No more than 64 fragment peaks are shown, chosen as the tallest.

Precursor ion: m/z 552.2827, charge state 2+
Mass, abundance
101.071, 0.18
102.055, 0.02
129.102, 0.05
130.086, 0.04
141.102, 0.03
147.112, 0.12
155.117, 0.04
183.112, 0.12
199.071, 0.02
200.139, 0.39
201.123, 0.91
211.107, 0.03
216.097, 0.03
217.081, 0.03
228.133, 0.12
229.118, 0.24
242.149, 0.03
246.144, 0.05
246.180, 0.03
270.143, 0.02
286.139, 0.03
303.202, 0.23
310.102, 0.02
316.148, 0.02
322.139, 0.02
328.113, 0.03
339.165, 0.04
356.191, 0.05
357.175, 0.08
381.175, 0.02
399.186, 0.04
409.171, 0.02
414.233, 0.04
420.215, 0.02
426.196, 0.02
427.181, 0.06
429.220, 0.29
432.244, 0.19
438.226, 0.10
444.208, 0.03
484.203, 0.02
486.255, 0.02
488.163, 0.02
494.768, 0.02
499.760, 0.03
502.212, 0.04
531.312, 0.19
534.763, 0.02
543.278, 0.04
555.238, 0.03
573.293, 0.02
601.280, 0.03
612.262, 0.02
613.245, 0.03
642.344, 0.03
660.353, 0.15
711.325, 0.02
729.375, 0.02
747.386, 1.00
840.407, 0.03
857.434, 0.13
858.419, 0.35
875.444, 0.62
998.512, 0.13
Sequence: N[+0.9840]LQSEVEGVK
Confidence: 99%
Elemental formula: C46H78N12O19; Calculated mass: 1102.5506 Da; Precursor error: +0.2 ppm; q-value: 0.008; Measured neutral mass: 1102.551 Da
Assigned peaks:
747.386: y7
201.123: a2
875.444: y8
858.419: y8-NH3
429.220: y8-H2O++
229.118: b2
303.202: y3
432.244: y4
531.312: y5
101.071: imm Q
660.353: y6
857.434: y8-H2O
147.112: y1
438.226: y8++
357.175: b3
427.181: b4-NH3
129.102: y1-H2O
414.233: y4-H2O
543.278: parent-H2O++
339.165: b3-H2O
130.086: y1-NH3
642.344: y6-H2O
286.139: internal VEG
242.149: internal LQ
211.107: b2-H2O
444.208: b4
216.097: internal QS
217.081: internal SE
246.180: y2
555.238: b5-H2O
486.255: y9-NH3++
426.196: b4-H2O
199.071: internal SE-H2O
102.055: imm E
494.768: y9++
316.148: internal SEV
729.375: y7-H2O

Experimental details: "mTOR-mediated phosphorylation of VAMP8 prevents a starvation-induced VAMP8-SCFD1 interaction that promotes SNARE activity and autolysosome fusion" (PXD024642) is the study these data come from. The sample was obtained from Homo sapiens. Digestion: trypsin. For these measurements the instrument was LTQ Orbitrap and fragmentation was done by HCD.